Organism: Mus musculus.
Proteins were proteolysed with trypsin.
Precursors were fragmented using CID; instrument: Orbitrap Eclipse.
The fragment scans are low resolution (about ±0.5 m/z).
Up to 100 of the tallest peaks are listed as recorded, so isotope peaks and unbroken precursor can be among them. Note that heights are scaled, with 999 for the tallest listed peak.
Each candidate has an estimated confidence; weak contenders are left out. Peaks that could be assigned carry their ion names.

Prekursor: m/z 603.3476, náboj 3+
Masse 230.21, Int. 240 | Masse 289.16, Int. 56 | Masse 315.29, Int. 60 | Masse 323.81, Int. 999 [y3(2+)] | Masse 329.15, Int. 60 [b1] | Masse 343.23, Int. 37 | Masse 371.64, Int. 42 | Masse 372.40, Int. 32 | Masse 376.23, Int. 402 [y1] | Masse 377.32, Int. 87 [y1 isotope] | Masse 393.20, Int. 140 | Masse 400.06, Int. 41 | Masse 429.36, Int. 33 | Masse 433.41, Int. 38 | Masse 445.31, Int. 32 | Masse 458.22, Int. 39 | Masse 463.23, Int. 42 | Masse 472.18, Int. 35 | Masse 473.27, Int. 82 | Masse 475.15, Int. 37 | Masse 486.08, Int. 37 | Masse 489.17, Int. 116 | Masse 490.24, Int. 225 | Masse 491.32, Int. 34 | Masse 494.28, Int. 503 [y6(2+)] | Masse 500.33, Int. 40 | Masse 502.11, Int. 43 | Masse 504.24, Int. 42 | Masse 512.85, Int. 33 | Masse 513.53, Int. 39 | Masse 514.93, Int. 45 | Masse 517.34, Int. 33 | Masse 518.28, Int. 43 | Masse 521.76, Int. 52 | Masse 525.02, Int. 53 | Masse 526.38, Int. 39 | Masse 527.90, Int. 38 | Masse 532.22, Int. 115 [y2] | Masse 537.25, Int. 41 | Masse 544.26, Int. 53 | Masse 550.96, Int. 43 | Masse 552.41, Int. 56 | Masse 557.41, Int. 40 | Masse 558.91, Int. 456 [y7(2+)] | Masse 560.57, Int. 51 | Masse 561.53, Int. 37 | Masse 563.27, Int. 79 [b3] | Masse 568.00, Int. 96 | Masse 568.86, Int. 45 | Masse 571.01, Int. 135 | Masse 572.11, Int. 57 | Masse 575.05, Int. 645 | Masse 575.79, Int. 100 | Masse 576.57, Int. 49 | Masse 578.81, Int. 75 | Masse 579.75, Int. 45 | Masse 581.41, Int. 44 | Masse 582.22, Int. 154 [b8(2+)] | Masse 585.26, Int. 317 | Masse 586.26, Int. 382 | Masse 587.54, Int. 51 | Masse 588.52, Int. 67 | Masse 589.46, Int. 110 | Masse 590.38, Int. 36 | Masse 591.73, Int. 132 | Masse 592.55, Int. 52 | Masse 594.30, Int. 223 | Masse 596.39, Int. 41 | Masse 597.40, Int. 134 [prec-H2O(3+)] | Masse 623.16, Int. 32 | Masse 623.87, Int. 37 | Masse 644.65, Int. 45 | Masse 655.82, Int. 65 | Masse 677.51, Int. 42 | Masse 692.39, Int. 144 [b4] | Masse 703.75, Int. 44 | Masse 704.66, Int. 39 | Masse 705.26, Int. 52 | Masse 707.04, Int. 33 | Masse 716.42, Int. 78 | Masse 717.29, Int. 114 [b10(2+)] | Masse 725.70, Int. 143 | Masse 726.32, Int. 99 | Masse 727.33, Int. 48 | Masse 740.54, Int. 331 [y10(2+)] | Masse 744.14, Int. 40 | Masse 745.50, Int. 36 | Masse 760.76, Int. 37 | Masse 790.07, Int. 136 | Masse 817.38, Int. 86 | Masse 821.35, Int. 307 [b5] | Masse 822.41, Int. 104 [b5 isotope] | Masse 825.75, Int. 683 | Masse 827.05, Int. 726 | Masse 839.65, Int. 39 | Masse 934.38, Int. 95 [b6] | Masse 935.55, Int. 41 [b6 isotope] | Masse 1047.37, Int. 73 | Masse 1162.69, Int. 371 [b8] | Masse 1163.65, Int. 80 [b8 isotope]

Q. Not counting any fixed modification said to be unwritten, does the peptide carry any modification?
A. Yes (a TMT 6/10/11-plex tag on the N-terminus and a TMT 6/10/11-plex tag on K11).

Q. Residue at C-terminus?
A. That is lysine (K).

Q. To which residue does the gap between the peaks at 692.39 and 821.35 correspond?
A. A gap of 128.96 fits glutamate (E), residue mass 129.04.

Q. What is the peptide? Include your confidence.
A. [TMT6plex]-VAYEELLDNRK[TMT6plex]
ID confidence: 0.99
Next best: none close